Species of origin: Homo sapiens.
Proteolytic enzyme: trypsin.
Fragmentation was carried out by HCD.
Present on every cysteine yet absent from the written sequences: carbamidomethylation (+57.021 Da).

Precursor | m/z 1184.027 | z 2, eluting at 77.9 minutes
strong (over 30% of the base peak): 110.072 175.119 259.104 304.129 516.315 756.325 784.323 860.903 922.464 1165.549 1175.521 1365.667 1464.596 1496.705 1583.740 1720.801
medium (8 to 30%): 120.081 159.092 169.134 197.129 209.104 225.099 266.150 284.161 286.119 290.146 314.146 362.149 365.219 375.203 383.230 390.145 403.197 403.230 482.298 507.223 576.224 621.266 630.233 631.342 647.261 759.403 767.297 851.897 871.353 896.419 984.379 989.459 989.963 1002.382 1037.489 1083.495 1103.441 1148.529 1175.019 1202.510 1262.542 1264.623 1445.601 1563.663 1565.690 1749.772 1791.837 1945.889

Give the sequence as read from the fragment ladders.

A precursor at m/z 1184.027 with charge 2+ means a neutral mass of 2366.039 Da.

From a start of water plus a proton (19.018), the y ions read from the C-terminal end:
y1 175.119: +156.101 = R
y2 290.146: +115.027 = D
y3 403.230: +113.084 = L/I
y4 516.315: +113.085 = L/I
y5 631.342: +115.027 = D
y6 759.403: +128.061 = Q
y7 922.464: +163.061 = Y
y8 1037.489: +115.025 = D
y9 1165.549: +128.060 = Q
y10 1264.623: +99.074 = V
y11 1365.667: +101.044 = T
y12 1496.705: +131.038 = M
y13 1583.740: +87.035 = S
y14 1720.801: +137.061 = H
y15 1791.837: +71.036 = A
From the end of the y ladder to the whole peptide (MH+): 575.21 = a gap, not read here

The b-ion series, read from the N-terminus, with a start of 1.007 (one proton):
b(n) 259.104: +258.097 = possibly E + E
b(n) 390.145: +131.041 = M
b(n) 576.224: +186.079 = W
b(n) 647.261: +71.037 = A
b(n) 784.323: +137.062 = H
b(n) 871.353: +87.030 = S
b(n) 1103.441: +232.088 = tentatively M + T, order unknown
b(n) 1202.510: +99.069 = V
b(n) 1445.601: +243.091 = tentatively D + Q, or E + N, or G + W, order unknown

Reading, N- to C-terminus: (258.097 Da)MWAHSMTVQDYQDLLDR (unresolved stretches are given as masses). Mass does not tell L from I, so L stands for either.

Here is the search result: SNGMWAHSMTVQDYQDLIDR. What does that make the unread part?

Gap 258.097 -> SNG (258.096)
Whole peptide: calculated 2366.042 Da, measured 2366.039.

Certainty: 99%
Fragment annotation: H immonium 110.072; W immonium 159.092; y(1) 175.119; int(AH) 209.104; int(HS) 225.099; b(3) 259.104; y(2) 290.146; a(4) 362.149; b(4) 390.145; y(3) 403.230; y(4) 516.315; b(5) 576.224; b(6)-NH3 630.233; y(5) 631.342; b(6) 647.261; a(7) 756.325; y(6) 759.403; b(7)-NH3 767.297; b(7) 784.323; y(14)-H2O++ 851.897; y(14)++ 860.903; b(8) 871.353; y(15)++ 896.419; y(7) 922.464; b(9)-H2O 984.379; y(16)++ 989.459; y(16)++ iso1 989.963; y(8) 1037.489; y(18)++ 1083.495; b(10) 1103.441; y(9)-NH3 1148.529; y(9) 1165.549; parent-H2O++ 1175.019; parent-NH3++ 1175.521; b(11) 1202.510; y(10) 1264.623; y(11) 1365.667; b(13) 1445.601; y(12) 1496.705; y(13) 1583.740; y(14) 1720.801; y(15) 1791.837